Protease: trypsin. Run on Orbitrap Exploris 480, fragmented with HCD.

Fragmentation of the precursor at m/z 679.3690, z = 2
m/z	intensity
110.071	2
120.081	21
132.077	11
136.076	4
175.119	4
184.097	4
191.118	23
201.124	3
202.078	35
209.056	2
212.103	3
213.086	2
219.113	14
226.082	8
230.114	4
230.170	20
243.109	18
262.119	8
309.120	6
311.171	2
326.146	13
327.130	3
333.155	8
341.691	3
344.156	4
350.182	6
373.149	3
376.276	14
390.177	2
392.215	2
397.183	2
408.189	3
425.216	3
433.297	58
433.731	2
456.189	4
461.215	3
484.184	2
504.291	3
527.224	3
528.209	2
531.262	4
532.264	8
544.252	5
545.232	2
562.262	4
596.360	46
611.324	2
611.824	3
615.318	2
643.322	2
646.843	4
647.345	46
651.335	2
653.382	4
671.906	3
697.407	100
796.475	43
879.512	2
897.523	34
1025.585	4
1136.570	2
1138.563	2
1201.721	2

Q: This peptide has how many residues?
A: Number of residues: 10.

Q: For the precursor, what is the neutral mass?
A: Take the m/z, subtract 1.00728, multiply what remains by 2, and you get 1356.723 Da.

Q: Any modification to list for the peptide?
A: Yes. To report: a TMT 6/10/11-plex tag on K10.

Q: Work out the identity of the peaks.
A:
y(1) 376.28
y(2) 433.30
y(3) 596.36
y(4) 697.41
y(5) 796.48
y(6) 897.52
y(7) 1025.59
b(2) 219.11
b(3) 333.16
b(4) 461.22
b(5) 562.26
y(6)-H2O 879.51
y(7)-H2O++ 504.29
b(5)-H2O 544.25
b(5)-NH3 545.23
b(6)-H2O 643.32
a(2) 191.12
int. TV 201.12
int. QT-H2O 212.10
int. QT 230.11
int. NQ 243.11
int. FN 262.12
int. NQT-H2O 326.15
int. NQT 344.16
int. FNQ 390.18
Imm-F 120.08
Imm-Y 136.08
cleaved tag 230.17

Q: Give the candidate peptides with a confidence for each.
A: AFNQTVTYGK(tmt)
Match confidence: confident, 99%

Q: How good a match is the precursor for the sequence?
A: The expected m/z is 679.3693, making the error -0.4 ppm.